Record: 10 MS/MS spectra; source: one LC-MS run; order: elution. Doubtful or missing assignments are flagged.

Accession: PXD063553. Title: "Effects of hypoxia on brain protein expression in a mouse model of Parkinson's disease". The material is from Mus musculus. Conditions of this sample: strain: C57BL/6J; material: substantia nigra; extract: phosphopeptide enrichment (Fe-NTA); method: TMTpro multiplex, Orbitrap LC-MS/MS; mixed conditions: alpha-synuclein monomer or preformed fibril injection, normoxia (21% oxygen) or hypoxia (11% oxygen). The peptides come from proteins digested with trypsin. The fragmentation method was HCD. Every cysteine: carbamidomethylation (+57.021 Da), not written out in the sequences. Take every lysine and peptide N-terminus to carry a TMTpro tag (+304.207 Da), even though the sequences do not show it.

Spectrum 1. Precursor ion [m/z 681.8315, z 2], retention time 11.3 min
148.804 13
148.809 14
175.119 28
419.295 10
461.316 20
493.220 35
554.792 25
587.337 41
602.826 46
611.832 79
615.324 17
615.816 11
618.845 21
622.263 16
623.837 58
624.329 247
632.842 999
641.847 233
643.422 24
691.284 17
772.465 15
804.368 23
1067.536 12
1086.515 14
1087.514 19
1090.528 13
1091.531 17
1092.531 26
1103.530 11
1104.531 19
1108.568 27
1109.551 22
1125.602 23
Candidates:
* RLS[+79.9663]ESACR | 0.99
Peak annotations: {"prec-98(2+)": 632.84, "y4": 493.22, "y1": 175.12, "b3-98": 643.42, "y7-98": 804.37, "b1": 461.32, "y6-98": 691.28, "y5": 622.26, "b4-98": 772.47}

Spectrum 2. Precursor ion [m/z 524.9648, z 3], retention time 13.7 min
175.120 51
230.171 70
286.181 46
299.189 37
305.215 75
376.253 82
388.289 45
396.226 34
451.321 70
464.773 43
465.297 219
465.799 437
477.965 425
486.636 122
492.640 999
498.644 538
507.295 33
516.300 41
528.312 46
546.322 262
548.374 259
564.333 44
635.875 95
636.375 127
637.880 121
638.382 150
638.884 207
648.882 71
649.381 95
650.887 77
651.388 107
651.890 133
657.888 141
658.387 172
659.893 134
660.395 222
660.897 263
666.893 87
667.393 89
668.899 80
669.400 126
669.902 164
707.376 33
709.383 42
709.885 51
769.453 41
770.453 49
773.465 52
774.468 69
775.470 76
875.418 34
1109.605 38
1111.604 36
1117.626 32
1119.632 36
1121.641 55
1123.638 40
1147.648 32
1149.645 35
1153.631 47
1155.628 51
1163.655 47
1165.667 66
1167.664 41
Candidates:
* ATS[+79.9663]PQRPK | 0.80
* AT[+79.9663]SPQRPK | 0.10
Peak annotations (first sequence): {"b3-98": 546.32, "y2": 548.37, "y5(2+)": 465.30, "b1": 376.25, "tag ion": 305.22, "y1": 451.32}

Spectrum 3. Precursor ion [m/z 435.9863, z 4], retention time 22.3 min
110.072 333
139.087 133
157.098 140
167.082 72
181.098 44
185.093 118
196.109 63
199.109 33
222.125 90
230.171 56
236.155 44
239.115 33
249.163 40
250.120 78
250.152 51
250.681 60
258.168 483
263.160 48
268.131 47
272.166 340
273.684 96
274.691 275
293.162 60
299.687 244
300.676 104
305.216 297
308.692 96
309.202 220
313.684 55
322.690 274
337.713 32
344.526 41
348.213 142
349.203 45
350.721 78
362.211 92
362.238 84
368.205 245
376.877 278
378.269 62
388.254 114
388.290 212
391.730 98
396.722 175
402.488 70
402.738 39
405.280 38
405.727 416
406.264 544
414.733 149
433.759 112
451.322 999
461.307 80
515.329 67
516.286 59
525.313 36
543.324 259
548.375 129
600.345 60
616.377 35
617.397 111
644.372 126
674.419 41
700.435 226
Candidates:
* THTPSPTS[+79.9663]PK | 0.85
* THTPS[+79.9663]PTSPK | 0.15
Peak annotations (first sequence): {"y1": 451.32, "b1": 406.26, "b5-18(2+)": 405.73, "b2(2+)": 272.17, "immonium H": 110.07, "tag ion": 305.22, "y2(2+)": 274.69, "b3(2+)": 322.69, "b2": 543.32, "y3-98(2+)": 309.20, "b5(2+)": 414.73, "PS-28 internal": 157.10, "y2": 548.38, "b3": 644.37, "PS internal": 185.09, "y3-98": 617.40, "b4-18(2+)": 362.21, "PS-18 internal": 167.08, "a2": 515.33, "a1": 378.27, "b3-18(2+)": 313.68, "b2-18(2+)": 263.16, "TP-18 internal": 181.10, "b2-18": 525.31, "a3": 616.38, "HT internal": 239.12, "TP internal": 199.11}

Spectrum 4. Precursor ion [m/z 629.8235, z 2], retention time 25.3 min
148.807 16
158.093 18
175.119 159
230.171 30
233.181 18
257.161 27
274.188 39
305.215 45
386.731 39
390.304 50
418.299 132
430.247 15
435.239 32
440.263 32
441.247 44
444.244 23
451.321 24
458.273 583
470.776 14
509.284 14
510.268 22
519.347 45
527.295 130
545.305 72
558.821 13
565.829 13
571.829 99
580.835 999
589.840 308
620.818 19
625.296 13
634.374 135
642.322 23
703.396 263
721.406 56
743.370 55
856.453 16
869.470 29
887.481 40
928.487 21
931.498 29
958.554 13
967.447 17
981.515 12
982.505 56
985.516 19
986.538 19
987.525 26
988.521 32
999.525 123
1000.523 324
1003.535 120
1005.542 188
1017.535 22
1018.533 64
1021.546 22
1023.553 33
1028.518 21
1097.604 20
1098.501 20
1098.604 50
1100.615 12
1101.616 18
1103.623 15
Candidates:
* ITDS[+79.9663]PSVR | 0.98
Peak annotations: {"prec-98(2+)": 580.84, "y4": 458.27, "b4-98": 703.40, "y1": 175.12, "b3": 634.37, "b1": 418.30, "y5-98": 527.30, "y7-98": 743.37, "a1": 390.30, "tag ion": 305.22, "b2": 519.35, "y4-17": 441.25, "b6-98": 887.48, "y2": 274.19, "y4-18": 440.26, "y2-17": 257.16, "y6-98": 642.32, "prec-18(2+)": 620.82, "y1-17": 158.09, "b6-18": 967.45}

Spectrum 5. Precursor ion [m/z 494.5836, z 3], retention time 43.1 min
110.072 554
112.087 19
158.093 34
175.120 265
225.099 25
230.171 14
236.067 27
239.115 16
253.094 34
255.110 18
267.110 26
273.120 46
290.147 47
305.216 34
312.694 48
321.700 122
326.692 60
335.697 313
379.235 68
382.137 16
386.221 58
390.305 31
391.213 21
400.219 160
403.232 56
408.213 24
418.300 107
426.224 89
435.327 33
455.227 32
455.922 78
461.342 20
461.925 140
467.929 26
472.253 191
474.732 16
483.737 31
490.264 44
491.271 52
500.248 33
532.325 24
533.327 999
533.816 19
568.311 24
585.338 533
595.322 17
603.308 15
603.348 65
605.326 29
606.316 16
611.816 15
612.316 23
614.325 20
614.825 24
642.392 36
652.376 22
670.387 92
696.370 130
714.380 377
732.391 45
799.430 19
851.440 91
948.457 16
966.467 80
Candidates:
* LDHELS[+79.9663]LDR | 0.99
Peak annotations: {"b2": 533.33, "immonium H": 110.07, "y5-98": 585.34, "y6-98": 714.38, "b3(2+)": 335.70, "y1": 175.12, "y4-98": 472.25, "b4(2+)": 400.22, "prec-98(3+)": 461.93, "b1": 418.30, "b3": 670.39, "y7-98": 851.44, "y7-98(2+)": 426.22, "y8-98": 966.47, "b3-18(2+)": 326.69, "y3": 403.23, "b6-98(2+)": 491.27, "y2": 290.15, "y2-17": 273.12, "a3": 642.39, "y1-17": 158.09, "DH internal": 253.09, "tag ion": 305.22, "y8-98(2+)": 483.74, "a1": 390.31, "b8-98(2+)": 605.33, "HE internal": 267.11, "DH-28 internal": 225.10, "b3-18": 652.38, "b4-18(2+)": 391.21, "b4": 799.43, "immonium R-17": 112.09, "DHE internal": 382.14, "HE-28 internal": 239.12}

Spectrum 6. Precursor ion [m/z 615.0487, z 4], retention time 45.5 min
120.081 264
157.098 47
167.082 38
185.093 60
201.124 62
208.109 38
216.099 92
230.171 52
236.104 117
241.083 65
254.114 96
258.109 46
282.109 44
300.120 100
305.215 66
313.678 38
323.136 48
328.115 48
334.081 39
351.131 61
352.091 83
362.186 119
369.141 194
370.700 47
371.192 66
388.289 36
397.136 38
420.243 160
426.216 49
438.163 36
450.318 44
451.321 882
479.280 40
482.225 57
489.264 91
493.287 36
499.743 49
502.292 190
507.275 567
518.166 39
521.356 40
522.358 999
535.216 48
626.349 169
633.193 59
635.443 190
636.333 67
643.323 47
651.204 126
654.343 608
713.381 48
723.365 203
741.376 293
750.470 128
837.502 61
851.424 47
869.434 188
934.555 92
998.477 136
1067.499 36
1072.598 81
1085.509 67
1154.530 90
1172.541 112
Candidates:
* DSFSQESSPSS[+79.9663]PSDLAK | 0.95
Peak annotations: {"y2": 522.36, "y1": 451.32, "b3": 654.34, "b2": 507.28, "b4": 741.38, "immonium F": 120.08, "b4-18": 723.37, "y7-98(2+)": 502.29, "y3": 635.44, "b5": 869.43, "a3": 626.35, "b1": 420.24, "b6": 998.48, "y4": 750.47, "PSS[+79.9663]PSD internal": 651.20, "b8": 1172.54, "PSD internal": 300.12, "SQ internal": 216.10, "y6": 934.56, "b2-18": 489.26, "b8-18": 1154.53, "PSS[+79.9663] internal": 352.09, "b7": 1085.51, "b3-18": 636.33, "tag ion": 305.22, "y5": 837.50, "SP internal": 185.09, "a4": 713.38, "SP-28 internal": 157.10, "y9(2+)": 643.32, "b5-18": 851.42, "QE internal": 258.11, "PSD-18 internal": 282.11, "a2": 479.28, "PSS[+79.9663]-18 internal": 334.08, "SP-18 internal": 167.08, "b7-18": 1067.50}

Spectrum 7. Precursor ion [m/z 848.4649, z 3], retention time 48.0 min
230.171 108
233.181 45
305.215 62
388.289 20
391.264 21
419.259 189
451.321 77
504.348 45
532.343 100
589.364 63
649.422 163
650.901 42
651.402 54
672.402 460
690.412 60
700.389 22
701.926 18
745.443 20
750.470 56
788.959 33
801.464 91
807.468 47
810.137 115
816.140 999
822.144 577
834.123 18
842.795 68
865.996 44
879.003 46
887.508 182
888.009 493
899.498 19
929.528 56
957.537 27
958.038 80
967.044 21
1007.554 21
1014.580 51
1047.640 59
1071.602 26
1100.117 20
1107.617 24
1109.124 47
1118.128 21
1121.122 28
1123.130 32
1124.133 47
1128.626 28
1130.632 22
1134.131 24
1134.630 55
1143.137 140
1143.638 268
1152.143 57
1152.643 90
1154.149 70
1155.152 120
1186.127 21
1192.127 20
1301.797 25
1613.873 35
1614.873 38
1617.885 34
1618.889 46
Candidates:
* NLGT[+79.9663]PTSSTPRPSITPTK | 0.75
* NLGTPTS[+79.9663]STPRPSITPTK | 0.10
* NLGTPTSST[+79.9663]PRPSITPTK | 0.05
* NLGTPT[+79.9663]SSTPRPSITPTK | 0.05
Peak annotations (first sequence): {"b4-98": 672.40, "b1": 419.26, "y14(2+)": 887.51, "y3": 649.42, "b2": 532.34, "y1": 451.32, "prec-17(3+)": 842.80, "b3": 589.36, "tag ion": 305.22, "y7": 1047.64, "y4": 750.47, "y9(2+) M+1": 651.40, "a2": 504.35, "y9(2+)": 650.90, "b7-98": 957.54, "a1": 391.26}

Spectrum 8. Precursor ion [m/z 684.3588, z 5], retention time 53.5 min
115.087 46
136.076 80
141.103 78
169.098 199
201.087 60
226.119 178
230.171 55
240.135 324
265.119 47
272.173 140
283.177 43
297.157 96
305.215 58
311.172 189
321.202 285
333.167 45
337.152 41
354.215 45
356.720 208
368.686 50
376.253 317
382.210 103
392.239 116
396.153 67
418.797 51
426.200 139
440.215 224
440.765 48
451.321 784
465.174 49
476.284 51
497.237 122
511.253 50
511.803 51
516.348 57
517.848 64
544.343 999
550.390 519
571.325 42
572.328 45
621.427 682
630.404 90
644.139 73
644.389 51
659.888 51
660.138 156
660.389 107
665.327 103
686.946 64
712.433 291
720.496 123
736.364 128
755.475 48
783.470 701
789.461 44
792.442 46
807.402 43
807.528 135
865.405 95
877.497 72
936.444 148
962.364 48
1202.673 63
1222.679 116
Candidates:
* APAPAAPAAAEPQAEAPAAAAS[+79.9663]SEQSVAVK | 0.45
* APAPAAPAAAEPQAEAPAAAASS[+79.9663]EQSVAVK | 0.40
Peak annotations (first sequence): {"b3": 544.34, "y1": 451.32, "b6": 783.47, "y3": 621.43, "y2": 550.39, "APA internal": 240.14, "b1": 376.25, "b5": 712.43, "PAAAE internal": 440.22, "PA internal": 169.10, "APAA internal": 311.17, "PQ internal": 226.12, "AEPQ internal": 426.20, "y5": 807.53, "y4": 720.50, "PQAEA internal": 497.24, "b11": 1222.68, "PAAAA internal": 382.21, "PQA internal": 297.16, "PA-28 internal": 141.10, "AE internal": 201.09, "tag ion": 305.22, "a3": 516.35, "a6": 755.48}

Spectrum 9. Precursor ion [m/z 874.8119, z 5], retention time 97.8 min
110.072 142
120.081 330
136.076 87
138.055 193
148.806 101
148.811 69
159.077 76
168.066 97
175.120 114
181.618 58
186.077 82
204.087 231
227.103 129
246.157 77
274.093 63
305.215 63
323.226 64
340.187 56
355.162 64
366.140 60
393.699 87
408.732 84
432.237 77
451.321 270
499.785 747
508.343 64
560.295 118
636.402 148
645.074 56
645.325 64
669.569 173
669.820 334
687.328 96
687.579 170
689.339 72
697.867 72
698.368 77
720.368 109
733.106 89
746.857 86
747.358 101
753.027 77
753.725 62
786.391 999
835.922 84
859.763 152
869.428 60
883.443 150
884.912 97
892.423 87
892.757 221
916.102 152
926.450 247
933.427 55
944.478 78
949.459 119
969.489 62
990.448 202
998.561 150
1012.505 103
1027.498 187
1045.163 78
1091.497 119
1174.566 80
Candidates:
* ERPEIS[+79.9663]PPSDFEHTIHVGFDAVTGEFTGM[+15.9949]PEQWAR | 0.90
Peak annotations: {"y6": 786.39, "b6-98(2+)": 499.79, "immonium F": 120.08, "y8-64": 926.45, "b20(3+) M+1": 892.76, "y8": 990.45, "y9-64": 1027.50, "b21(3+)": 916.10, "b6-98": 998.56, "immonium H": 110.07, "PE internal": 227.10, "y9": 1091.50, "y4": 560.30, "y1": 175.12, "b10(2+) M+1": 747.36, "b12(2+)": 884.91, "y6(2+)": 393.70, "b20(3+)": 892.42, "b10(2+)": 746.86, "b4(2+)": 408.73, "b12-98(2+)": 835.92, "y10-64": 1174.57, "b16(3+)": 753.03, "y2": 246.16, "y3": 432.24, "b10-98(2+) M+1": 698.37, "TG internal": 159.08, "y5": 689.34, "b10-98(2+)": 697.87, "PEQ internal": 355.16, "tag ion": 305.22, "y7-64": 869.43, "PEI internal": 340.19, "y7": 933.43}

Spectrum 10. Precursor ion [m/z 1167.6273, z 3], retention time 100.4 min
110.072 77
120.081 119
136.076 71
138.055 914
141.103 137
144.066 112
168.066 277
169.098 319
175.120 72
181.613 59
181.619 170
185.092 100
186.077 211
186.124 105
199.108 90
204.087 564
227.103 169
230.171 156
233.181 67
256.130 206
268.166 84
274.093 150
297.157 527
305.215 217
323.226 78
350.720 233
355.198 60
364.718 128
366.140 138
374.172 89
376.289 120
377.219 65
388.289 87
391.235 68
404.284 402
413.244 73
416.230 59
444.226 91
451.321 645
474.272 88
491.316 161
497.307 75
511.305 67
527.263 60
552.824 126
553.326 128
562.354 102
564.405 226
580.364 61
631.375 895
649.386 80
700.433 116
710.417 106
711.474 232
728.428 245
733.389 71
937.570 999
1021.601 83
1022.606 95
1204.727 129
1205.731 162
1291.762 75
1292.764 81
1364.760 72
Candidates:
* VSAS[+79.9663]PPPVTASTPAQFTSVSPAVPEFLK | 0.90
Peak annotations: {"y5": 937.57, "b4-98": 631.38, "y1": 451.32, "PAQ internal": 297.16, "b1": 404.28, "b5-98": 728.43, "y3": 711.47, "y2": 564.41, "tag ion": 305.22, "SPA internal": 256.13, "y8 M+1": 1205.73, "b2": 491.32, "y8": 1204.73, "a1": 376.29, "immonium F": 120.08, "b3": 562.35, "b8-98 M+1": 1022.61, "PAQF internal": 444.23, "PEF internal": 374.17, "PAV internal": 268.17, "b8-98": 1021.60, "y9 M+1": 1292.76, "y9": 1291.76, "PPPV internal": 391.24, "VSPA internal": 355.20}